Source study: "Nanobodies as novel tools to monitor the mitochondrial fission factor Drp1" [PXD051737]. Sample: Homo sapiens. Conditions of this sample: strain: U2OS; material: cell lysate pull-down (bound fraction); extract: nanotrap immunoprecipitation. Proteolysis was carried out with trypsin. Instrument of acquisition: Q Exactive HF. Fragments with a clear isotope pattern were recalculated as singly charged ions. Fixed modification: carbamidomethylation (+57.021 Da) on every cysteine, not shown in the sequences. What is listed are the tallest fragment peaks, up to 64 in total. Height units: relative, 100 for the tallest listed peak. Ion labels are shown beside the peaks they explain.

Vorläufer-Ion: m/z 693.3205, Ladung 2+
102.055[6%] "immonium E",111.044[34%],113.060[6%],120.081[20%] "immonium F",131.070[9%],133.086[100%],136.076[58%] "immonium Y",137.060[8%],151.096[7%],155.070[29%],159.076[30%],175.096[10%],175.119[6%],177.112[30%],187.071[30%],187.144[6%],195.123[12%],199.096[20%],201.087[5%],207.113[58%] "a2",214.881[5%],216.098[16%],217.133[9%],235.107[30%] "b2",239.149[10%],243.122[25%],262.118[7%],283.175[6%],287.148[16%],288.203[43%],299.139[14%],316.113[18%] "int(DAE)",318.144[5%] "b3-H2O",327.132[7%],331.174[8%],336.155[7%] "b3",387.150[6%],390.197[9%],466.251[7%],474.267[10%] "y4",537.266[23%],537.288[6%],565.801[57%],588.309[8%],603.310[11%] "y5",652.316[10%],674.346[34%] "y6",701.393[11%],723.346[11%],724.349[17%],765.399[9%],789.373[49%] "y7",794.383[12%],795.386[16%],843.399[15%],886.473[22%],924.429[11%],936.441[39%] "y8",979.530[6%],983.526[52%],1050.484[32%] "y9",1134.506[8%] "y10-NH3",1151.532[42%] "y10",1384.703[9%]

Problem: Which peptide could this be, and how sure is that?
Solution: AYTNFDAERDAL, firm